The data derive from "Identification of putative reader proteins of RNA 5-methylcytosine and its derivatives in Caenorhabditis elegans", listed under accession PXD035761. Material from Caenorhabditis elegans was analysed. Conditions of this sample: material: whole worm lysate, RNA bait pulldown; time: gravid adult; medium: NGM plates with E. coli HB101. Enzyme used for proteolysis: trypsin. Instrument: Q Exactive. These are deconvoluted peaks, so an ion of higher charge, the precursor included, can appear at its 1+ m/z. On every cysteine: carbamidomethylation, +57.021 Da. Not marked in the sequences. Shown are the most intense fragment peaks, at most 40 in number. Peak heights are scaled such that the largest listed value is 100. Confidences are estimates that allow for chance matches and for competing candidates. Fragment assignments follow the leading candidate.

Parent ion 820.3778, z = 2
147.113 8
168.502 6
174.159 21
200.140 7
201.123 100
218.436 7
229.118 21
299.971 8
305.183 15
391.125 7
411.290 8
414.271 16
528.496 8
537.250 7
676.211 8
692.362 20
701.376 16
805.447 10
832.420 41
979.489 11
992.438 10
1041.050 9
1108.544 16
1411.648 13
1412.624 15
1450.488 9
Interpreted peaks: 147.113 = y1 +K, 414.271 = y4 +GPI, 701.376 = y7 +SEA, 832.420 = y8 +M, 979.489 = y9 +F, 1108.544 = y10 +E, 1411.648 = y13 +SSE, 229.118 = b2 +DI, 201.123 = a2
Leading candidate: DISSEEFMSEAGPIK
ID confidence: near certain
Modified residues: none; Monoisotopic mass: 1638.7447 Da; Explained intensity: 58%; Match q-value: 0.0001; Species: Caenorhabditis elegans; Residues the ladder does not order: D1-I2, S3-E5, S9-A11, G12-I14